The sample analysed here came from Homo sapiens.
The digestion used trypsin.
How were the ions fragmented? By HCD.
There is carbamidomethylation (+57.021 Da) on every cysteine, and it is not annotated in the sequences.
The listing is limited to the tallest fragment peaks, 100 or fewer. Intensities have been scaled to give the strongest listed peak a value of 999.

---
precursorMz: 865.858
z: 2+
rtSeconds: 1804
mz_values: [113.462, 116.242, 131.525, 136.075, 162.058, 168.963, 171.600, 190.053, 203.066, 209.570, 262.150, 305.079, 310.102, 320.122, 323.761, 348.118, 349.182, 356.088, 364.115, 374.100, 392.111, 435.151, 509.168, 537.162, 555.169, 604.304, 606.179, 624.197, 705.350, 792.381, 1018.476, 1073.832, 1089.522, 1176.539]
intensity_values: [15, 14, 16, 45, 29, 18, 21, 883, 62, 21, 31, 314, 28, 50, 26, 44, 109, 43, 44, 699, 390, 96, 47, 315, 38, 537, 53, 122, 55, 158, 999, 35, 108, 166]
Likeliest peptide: (+42.01)-M(+15.99)DSYSAPESTPSASSR, probability 0.99
Mods: acetylation on the N-terminus and oxidation on M1
Explained intensity: 91%
Precursor neutral mass: 1729.701 Da
Residues whose order the peaks leave open: P7-E8, P11-A13, S15-R16
Explained peaks: y2 (262.15) | y3 (349.18) | y6 (604.30) | y7 (705.35) | y8 (792.38) | y10 (1018.48) | y11 (1089.52) | y12 (1176.54) | b1 (190.05) | b2 (305.08) | b3 (392.11) | b4 (555.17) | b3-H2O (374.10) | b4-H2O (537.16) | b5-H2O (624.20) | a1 (162.06) | a3 (364.12) | internal-DS (203.07) | imm. Y (136.08)